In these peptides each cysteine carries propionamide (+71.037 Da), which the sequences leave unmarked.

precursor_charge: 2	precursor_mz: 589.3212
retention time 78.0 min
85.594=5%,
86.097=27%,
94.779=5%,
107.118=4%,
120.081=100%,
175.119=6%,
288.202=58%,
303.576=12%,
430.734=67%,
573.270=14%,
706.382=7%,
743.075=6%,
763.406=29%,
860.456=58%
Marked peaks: 86.097 Imm-L/I, 120.081 Imm-F, 175.119 y1, 288.202 y2, 430.734 y8 2+, 706.382 y6, 763.406 y7, 860.456 y8
Top hit: LGFPGGFVDLR
Assignment confidence: confident
Close rivals: nothing close
Mods: none; Chemical formula: C56H84N14O14; Calculated mass: 1176.6291 Da; Mass error: -1.1 ppm; Matched intensity: 88%; Bond coverage: 5 of 10; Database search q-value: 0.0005; Organism: Bos taurus; Measured neutral mass: 1176.628 Da; Order taken from the database: L1-F3, G6-D9

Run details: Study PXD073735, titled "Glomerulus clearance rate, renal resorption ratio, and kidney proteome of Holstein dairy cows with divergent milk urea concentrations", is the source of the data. This one is from Bos taurus. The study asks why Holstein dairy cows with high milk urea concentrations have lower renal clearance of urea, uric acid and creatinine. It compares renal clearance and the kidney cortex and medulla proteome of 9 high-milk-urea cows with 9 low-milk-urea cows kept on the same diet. Experimental condition: strain: German Holstein; material: kidney cortex and medulla; medium: total mixed ration, 15% crude protein. The proteins underwent trypsin digestion. Which instrument? Q Exactive HF.